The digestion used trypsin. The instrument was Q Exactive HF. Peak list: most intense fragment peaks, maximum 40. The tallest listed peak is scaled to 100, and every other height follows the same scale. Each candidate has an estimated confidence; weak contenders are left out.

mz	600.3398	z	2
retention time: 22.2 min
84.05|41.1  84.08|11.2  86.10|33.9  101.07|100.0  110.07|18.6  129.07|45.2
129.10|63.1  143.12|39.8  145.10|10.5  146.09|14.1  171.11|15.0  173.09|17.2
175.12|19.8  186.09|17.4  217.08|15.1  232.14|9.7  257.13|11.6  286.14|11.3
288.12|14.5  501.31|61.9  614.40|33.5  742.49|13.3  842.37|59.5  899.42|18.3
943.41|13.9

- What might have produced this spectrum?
  VADGDKIGLVGR 0.99

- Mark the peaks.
  84.08 Imm-K-17; 86.10 Imm-L/I; 143.12 a2; 171.11 b2; 175.12 y1; 232.14 y2; 286.14 b3; 501.31 y5; 614.40 y6; 742.49 y7